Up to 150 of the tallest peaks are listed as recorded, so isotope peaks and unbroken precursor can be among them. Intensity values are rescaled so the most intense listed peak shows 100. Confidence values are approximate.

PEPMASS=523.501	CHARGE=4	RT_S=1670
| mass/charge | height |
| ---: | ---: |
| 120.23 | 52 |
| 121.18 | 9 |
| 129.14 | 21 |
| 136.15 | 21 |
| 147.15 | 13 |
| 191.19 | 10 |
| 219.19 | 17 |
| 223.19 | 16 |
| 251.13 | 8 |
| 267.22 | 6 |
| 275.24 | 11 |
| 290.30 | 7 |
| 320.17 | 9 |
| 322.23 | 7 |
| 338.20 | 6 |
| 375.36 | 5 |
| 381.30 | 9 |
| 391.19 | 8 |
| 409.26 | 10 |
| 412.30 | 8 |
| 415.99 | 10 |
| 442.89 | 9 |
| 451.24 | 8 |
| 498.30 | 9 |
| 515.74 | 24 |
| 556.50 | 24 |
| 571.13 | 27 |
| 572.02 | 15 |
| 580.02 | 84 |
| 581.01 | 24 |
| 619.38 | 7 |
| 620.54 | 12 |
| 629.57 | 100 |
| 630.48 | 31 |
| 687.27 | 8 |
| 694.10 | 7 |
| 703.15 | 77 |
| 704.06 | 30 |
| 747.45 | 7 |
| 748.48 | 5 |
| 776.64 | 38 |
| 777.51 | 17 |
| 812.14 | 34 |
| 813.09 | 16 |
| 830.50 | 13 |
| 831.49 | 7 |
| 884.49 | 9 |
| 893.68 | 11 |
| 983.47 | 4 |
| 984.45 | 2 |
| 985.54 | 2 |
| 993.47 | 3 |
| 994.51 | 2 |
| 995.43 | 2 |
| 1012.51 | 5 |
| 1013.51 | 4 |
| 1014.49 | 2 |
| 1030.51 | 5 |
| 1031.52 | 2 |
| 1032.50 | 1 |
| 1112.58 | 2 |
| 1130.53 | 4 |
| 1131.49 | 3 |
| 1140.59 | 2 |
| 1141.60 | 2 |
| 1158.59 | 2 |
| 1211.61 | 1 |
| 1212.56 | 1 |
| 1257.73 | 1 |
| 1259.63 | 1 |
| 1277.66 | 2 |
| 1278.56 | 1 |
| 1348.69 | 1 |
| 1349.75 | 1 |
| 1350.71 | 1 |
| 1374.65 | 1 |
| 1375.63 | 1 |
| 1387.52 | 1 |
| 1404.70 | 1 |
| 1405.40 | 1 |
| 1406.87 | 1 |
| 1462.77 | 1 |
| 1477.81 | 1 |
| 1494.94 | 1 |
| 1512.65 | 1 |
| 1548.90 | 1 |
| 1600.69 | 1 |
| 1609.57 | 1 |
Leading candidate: MSSYAFFVQTCREEHKK
Conf.: almost certain
Order not fixed by the main ion series: M1-S2, T10-E14
Explained peaks: 629.57 = y10^2+; 580.02 = y9^2+; 703.15 = y11^2+; 120.23 = immonium F; 776.64 = y12^2+; 812.14 = y13^2+; 571.13 = y9-18^2+ or y9-17^2+; 515.74 = y8^2+; 129.14 = y1-18; 136.15 = immonium Y; 219.19 = b2; 147.15 = y1; 620.54 = y10-18^2+; 275.24 = y2; 893.68 = y14^2+; 191.19 = a2; 884.49 = y14-18^2+; 412.30 = y3; 687.27 = b6; 451.24 = b4-18; 694.10 = y11-18^2+; 1012.51 = y8-18; 1030.51 = y8; 1031.52 = y8 isotope; 1141.60 = y9-17; 1158.59 = y9; 1257.73 = y10

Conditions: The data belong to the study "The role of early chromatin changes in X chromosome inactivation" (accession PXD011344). Sample organism: Mus musculus. Recorded for this sample: strain: TX1072 female embryonic stem cell line or derived clone; material: embryonic stem cell nuclear extract; extract: anti-FLAG immunoprecipitation, on-bead digest. Digestion enzyme: trypsin. The instrument was Orbitrap Fusion, and the fragmentation method was HCD. Low-resolution MS/MS; allow 0.5 m/z on fragment masses.